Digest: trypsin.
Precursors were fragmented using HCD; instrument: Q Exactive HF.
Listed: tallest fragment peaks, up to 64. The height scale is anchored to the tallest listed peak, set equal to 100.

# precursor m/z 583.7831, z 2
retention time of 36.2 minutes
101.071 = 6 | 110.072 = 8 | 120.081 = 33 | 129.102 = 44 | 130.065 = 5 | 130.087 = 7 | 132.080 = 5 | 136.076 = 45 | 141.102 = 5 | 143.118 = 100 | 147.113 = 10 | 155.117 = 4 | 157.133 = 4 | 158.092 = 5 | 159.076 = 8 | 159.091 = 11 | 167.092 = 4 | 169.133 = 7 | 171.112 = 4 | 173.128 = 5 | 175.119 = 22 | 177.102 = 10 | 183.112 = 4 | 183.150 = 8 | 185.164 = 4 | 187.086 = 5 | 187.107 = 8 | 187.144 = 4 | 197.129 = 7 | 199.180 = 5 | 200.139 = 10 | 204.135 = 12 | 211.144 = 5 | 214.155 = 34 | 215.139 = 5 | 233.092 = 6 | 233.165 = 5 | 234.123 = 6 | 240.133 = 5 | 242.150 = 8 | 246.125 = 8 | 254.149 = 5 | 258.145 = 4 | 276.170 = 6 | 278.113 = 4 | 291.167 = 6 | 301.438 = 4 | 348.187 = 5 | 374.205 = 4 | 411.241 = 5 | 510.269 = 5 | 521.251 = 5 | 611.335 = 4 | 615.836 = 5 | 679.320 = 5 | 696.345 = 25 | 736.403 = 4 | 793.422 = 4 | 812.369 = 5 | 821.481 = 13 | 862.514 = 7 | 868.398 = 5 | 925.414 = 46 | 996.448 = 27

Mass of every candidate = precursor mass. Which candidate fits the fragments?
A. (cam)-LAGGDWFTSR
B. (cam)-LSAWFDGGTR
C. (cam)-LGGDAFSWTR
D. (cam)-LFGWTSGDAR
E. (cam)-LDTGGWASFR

Selected: A, (cam)-LAGGDWFTSR. Matching b and y ions: 8 for A, 5 for B, 5 for C, 3 for D and 3 for E.

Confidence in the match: 85%
Peak annotations: 120.081 (immonium F), 143.118 (a1), 158.092 (y1-NH3), 159.091 (immonium W), 171.112 (b1), 175.119 (y1), 214.155 (a2), 242.150 (b2), 510.269 (y4), 679.320 (y5-NH3), 696.345 (y5), 868.398 (y7), 925.414 (y8), 996.448 (y9)